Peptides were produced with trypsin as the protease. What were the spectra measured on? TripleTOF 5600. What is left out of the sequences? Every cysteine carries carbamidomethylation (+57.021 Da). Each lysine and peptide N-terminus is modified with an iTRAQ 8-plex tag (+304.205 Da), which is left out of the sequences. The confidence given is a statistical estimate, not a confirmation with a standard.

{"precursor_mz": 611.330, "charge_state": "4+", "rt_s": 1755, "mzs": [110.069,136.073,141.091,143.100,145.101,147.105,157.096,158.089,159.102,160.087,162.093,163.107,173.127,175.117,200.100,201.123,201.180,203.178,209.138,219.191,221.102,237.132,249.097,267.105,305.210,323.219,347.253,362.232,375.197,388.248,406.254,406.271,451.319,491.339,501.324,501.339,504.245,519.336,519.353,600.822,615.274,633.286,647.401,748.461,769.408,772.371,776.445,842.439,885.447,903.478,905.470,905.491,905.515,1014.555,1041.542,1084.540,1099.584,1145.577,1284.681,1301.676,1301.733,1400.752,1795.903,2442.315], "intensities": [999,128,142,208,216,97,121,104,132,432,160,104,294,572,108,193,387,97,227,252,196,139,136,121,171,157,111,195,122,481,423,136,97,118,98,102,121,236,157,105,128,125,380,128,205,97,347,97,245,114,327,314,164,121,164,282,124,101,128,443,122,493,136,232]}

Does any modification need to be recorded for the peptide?
The answer is no.

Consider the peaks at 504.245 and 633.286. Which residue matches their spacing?
That is a gap of 129.041, so it matches glutamate (E) (residue mass 129.043).

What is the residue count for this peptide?
18 amino acid residues.

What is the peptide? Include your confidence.
TLQEEHVTVAQLREEAER
Chance of being right: 0.99

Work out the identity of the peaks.
110.07: Imm-H
173.13: int. VT-CO
175.12: y1
201.12: int. VT
375.20: y3
406.25: b1
501.34: b2-H2O
504.25: y4
519.34: b2
600.82: y10²⁺
615.27: y5-H2O
633.29: y5
647.40: b3
769.41: y13²⁺
772.37: y6-NH3
776.45: b4
885.45: y7-NH3
905.49: b5
905.52: b13²⁺
1084.54: y9-NH3
1301.68: y11
1400.75: y12
1795.90: y15

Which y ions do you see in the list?
y1, y3, y4, y5, y10, y11, y12, y13 and y15.